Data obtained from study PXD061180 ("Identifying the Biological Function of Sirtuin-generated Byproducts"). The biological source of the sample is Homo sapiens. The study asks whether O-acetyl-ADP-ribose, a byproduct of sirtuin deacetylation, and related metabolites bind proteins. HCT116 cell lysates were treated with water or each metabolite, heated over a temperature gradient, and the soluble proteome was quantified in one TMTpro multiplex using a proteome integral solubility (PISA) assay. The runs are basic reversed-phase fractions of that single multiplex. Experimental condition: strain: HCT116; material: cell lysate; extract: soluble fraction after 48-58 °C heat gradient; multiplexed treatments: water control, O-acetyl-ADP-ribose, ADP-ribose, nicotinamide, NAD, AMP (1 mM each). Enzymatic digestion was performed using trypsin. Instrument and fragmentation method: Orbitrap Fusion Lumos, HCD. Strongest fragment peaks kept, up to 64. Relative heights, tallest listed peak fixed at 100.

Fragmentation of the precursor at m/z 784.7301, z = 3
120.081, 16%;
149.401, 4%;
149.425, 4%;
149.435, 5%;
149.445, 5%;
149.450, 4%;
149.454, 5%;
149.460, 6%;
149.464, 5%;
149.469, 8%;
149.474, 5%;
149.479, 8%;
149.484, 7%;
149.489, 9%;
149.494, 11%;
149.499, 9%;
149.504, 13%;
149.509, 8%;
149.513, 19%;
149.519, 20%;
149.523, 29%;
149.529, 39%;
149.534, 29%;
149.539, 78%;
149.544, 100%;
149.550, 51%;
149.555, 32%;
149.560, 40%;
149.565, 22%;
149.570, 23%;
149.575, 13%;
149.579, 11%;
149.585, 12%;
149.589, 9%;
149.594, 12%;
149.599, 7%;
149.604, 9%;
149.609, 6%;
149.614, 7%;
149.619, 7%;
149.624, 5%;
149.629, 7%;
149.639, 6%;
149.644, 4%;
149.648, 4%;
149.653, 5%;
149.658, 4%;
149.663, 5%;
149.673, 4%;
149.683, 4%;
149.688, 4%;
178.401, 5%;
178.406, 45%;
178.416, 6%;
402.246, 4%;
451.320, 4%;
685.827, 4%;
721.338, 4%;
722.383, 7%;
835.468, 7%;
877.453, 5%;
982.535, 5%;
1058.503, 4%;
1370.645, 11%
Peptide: no peptide assigned